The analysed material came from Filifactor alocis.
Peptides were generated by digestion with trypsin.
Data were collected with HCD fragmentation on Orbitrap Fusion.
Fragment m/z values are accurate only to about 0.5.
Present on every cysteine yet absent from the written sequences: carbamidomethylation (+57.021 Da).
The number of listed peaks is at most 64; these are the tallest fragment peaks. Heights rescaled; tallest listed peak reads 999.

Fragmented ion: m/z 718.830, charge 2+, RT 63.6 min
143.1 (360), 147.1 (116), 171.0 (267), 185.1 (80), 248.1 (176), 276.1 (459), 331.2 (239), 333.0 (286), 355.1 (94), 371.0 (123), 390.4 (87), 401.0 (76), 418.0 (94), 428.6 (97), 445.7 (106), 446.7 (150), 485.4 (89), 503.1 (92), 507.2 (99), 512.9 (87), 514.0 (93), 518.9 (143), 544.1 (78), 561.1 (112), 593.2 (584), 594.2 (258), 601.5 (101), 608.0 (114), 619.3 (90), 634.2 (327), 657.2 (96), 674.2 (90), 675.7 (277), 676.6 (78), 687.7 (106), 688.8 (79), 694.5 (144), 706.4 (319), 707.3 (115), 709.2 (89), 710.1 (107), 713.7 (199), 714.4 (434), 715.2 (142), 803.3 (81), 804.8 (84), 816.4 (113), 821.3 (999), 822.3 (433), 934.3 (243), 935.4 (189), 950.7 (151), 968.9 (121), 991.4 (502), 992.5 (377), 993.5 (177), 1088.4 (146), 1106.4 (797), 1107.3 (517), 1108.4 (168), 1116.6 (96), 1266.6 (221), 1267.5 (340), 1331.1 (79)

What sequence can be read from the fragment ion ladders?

Since the precursor at m/z 718.830 has charge 2+, its neutral mass is 1435.645 Da.

The y-ion series, read from the C-terminus, with a start of 19.018 (water plus a proton):
y1 147.1: +128.1 = K/Q
y2 248.1: +101.0 = T
y ion 593.2: +345.1 = an open gap
y ion 706.4: +113.2 = L/I
y ion 821.3: +114.9 = D
y ion 934.3: +113.0 = L/I
y ion 991.4: +57.1 = G
y ion 1106.4: +115.0 = D
y ion 1266.6: +160.2 = C(+57.02)
MH+ minus the last y ion: 170.1 = maybe A + V, or G + L/I; order not shown

With a proton (1.007) as the starting point, the b ladder from the N-terminus reads:
b2 171.0: +170.0 = maybe A + V, or G + L/I; order not shown
b3 331.2: +160.2 = C(+57.02)
b5 503.1: +171.9 = maybe A + T, or D + G; order not shown

Combined: [gap 170.0]CDGLDL[gap 345.1]T(K/Q). These steps give only the mass of each gap. Each L may be isoleucine.

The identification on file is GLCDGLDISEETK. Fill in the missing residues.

170.0 = GL (calculated 170.106)
345.1 = SEE (calculated 345.117)
Its calculated mass is 1435.650 Da, and the precursor gives 1435.645.

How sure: 99%
Labelled peaks:
a2: 143.1
y1: 147.1
b2: 171.0
y2: 248.1
b3: 331.2
a4: 418.0
b5: 503.1
y5: 593.2
y5 M+1: 594.2
y11^2: 634.2
y6: 706.4
y6 M+1: 707.3
y7-H2O: 803.3
y7: 821.3
y7 M+1: 822.3
y8: 934.3
y9: 991.4
y9 M+1: 992.5
y10-H2O: 1088.4
y10: 1106.4
y10 M+1: 1107.3
y11: 1266.6